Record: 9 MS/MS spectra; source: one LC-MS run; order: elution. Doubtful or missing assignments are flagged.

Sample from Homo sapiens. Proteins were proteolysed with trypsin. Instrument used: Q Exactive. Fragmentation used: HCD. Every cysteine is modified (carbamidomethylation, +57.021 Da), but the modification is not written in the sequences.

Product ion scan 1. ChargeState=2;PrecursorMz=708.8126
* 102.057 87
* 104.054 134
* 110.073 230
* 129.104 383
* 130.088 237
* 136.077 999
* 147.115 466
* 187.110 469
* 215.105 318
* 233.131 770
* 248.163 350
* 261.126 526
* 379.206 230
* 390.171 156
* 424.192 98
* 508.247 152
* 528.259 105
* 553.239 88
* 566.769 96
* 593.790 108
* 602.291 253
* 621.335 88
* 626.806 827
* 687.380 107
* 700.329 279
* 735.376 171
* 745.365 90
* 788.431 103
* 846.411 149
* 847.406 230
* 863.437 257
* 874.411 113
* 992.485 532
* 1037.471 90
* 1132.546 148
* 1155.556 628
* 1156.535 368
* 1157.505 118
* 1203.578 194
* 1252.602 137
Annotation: 147.115 [y1] | 528.259 [y9^2] | 129.104 [y1-H2O] | 130.088 [y1-NH3] | 1037.471 [y9-H2O] | 102.057 [immonium E] | 104.054 [immonium M] | 110.073 [immonium H]
Likeliest peptide: DDMHDVEDELAK [0.60]
Neutral mass: 1415.611 Da

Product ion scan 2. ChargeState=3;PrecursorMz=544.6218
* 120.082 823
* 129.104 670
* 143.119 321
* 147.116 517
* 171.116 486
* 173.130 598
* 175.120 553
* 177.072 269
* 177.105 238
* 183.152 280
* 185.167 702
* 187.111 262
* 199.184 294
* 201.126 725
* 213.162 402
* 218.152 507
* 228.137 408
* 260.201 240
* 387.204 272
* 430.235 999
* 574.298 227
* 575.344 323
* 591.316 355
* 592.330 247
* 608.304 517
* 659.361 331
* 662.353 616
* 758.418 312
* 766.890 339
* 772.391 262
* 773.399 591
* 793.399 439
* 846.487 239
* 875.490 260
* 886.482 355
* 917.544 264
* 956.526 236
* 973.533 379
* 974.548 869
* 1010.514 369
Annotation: 175.120 [y1] | 773.399 [y7] | 766.890 [y14^2] | 201.126 [b2] | 387.204 [b3] | 772.391 [b7] | 173.130 [a2]
Likeliest peptide: VTWVSQASADQRAGR [0.90]
Error: +15.9 ppm; Neutral mass: 1630.844 Da; Stretches of unproven order: V4-A7, A9-G14

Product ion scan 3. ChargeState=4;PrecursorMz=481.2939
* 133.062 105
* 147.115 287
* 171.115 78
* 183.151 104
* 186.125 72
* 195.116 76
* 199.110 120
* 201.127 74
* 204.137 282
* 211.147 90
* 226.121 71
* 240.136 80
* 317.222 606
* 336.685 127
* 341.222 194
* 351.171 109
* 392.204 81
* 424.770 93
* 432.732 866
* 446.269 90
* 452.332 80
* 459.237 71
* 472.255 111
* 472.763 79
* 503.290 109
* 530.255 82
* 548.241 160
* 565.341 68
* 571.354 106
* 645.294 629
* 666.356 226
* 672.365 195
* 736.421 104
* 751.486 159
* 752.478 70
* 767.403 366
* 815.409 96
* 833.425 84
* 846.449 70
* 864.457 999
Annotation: 147.115 [y1] | 446.269 [y4] | 672.365 [y6] | 336.685 [y6^2] | 571.354 [b5] | 392.204 [y7-H2O^2] | 226.121 [b2-H2O] | 341.222 [b6-H2O^2]
Likeliest peptide: KDTIIKPLLVEPEGLEK [0.90]
Error: +17.1 ppm; Neutral mass: 1921.146 Da; Stretches of unproven order: K1-I5, K6-E11, P12-E13, G14-E16

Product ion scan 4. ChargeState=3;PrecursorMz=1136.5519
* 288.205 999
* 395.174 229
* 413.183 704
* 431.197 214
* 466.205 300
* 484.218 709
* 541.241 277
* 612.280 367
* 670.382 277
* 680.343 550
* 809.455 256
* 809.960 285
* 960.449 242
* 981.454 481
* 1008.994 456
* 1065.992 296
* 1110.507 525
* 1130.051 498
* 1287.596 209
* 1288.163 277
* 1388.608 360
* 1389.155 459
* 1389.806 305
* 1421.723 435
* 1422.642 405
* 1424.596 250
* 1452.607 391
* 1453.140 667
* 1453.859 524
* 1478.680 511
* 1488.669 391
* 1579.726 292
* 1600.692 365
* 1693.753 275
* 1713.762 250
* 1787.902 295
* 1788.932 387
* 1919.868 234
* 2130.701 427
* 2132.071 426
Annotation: 288.205 [y2] | 680.343 [y5] | 981.454 [y7] | 612.280 [y9^2] | 1478.680 [y12] | 1579.726 [y13] | 1693.753 [y14]
Likeliest peptide: GSGTGVAGASDTTIKPNAENTGPTLEWDNYDLR [0.60]
Neutral mass: 3406.634 Da

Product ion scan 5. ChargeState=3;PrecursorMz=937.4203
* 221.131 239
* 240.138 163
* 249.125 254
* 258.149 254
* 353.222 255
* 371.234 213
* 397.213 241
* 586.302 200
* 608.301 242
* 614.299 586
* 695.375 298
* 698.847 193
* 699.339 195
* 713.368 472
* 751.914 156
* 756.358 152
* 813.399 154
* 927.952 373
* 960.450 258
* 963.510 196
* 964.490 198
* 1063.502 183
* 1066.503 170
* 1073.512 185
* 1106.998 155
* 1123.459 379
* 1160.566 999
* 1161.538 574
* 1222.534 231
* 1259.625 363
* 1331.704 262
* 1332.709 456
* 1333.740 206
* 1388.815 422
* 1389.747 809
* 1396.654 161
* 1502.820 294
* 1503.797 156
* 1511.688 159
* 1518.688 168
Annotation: 1066.503 [y10] | 1518.688 [y14] | 1106.998 [y20^2]
Likeliest peptide: MDSYTSYCNAVSDLHSASEIDMSVK [0.60]
Neutral mass: 2809.239 Da

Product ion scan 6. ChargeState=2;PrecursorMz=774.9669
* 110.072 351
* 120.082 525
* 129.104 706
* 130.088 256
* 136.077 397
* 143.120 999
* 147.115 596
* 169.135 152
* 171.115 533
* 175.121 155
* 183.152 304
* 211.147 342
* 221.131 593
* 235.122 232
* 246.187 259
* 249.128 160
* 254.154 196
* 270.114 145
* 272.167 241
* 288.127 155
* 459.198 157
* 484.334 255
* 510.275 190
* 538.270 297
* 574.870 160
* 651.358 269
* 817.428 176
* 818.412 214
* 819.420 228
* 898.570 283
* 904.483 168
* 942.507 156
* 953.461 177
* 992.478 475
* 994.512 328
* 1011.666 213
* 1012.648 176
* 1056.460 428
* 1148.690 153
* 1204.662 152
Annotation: 147.115 [y1] | 246.187 [y2] | 898.570 [y8] | 1011.666 [y9] | 1148.690 [y10] | 574.870 [y10^2] | 288.127 [b3] | 538.270 [b5] | 651.358 [b6] | 994.512 [b9] | 1204.662 [b11] | 129.104 [y1-H2O] | 130.088 [y1-NH3] | 270.114 [b3-H2O] | 510.275 [a5] | 110.072 [immonium H]
Likeliest peptide: ASELHLLETPLVVK [0.90]
Error: +17.4 ppm; Neutral mass: 1547.919 Da; Stretches of unproven order: A1-E3, L7-T9, P10-L11

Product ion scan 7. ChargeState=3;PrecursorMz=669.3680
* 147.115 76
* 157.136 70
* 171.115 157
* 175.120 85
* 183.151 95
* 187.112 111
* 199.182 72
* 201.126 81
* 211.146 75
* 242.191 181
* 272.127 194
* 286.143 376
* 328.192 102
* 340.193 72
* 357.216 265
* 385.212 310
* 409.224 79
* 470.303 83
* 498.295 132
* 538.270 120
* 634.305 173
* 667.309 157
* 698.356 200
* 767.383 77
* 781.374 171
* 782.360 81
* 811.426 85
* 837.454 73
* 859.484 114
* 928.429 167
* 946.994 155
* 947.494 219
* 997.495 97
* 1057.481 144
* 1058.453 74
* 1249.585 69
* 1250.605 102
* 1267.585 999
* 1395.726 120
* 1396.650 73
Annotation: 175.120 [y1] | 171.115 [b2] | 781.374 [b8] | 928.429 [b9]
Likeliest peptide: VAGITDSHM(+15.99)LSLPHLRSR [0.60]
Neutral mass: 2005.082 Da

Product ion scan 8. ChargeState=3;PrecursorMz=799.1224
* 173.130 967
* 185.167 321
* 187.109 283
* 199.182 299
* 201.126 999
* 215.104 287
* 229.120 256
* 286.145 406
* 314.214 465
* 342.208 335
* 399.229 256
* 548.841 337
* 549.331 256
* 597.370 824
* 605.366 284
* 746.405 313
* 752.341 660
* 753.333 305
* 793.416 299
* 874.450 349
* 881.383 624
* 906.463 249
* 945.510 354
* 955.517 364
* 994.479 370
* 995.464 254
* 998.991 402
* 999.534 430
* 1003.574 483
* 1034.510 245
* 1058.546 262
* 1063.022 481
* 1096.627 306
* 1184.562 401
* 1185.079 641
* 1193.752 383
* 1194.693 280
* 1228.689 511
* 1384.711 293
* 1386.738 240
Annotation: 874.450 [y8] | 1058.546 [y10]
Likeliest peptide: KGLIAAICAGPTALLAHEIGFGSK [0.60]
Neutral mass: 2394.345 Da

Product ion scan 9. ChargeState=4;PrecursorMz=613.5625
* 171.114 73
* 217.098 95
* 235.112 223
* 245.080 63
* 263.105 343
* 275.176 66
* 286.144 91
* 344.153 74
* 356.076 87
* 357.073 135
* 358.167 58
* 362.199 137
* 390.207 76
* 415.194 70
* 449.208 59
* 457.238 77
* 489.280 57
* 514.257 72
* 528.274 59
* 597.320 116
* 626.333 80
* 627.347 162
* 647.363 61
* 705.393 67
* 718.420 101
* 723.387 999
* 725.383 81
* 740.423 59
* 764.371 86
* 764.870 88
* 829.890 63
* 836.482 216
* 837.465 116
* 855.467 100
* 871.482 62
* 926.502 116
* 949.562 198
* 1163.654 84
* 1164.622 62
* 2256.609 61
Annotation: 855.467 [y6] | 926.502 [y7] | 764.371 [y12^2] | 829.890 [y13^2] | 597.320 [b5] | 764.870 [y12^2 13C]
Likeliest peptide: QFHLAPVMDEEEVAHWFLPR [0.90]
Error: +15.0 ppm; Neutral mass: 2450.221 Da; Stretches of unproven order: Q1-A5, P6-V7, D9-V13, H15-R20